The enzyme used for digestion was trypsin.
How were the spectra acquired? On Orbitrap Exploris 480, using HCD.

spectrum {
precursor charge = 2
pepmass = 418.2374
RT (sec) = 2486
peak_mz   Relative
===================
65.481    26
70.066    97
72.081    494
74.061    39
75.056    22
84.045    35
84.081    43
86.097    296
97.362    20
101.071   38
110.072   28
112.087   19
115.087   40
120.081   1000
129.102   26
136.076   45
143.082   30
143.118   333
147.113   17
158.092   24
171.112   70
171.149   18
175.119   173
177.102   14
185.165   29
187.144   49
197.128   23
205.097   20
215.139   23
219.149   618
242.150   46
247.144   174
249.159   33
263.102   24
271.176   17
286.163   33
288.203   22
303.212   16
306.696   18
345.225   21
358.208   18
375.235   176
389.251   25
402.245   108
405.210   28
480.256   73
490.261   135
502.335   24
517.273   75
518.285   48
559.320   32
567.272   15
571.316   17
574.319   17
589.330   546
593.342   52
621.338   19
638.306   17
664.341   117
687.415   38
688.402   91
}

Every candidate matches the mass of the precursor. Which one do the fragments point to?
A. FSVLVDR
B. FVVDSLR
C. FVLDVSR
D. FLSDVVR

FVVDSLR, listed as B. Matching b and y ions: 2 for A, 7 for B, 5 for C and 2 for D.

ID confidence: almost certain, 99%
Peak annotations:
imm V: 72.081
imm L/I: 86.097
imm R-NH3: 112.087
imm F: 120.081
y1-NH3: 158.092
y1: 175.119
a2: 219.149
b2: 247.144
y2-NH3: 271.176
y5-H2O^2+: 286.163
y2: 288.203
y3-NH3: 358.208
y3: 375.235
y4: 490.261
y5-H2O: 571.316
y5: 589.330
y6: 688.402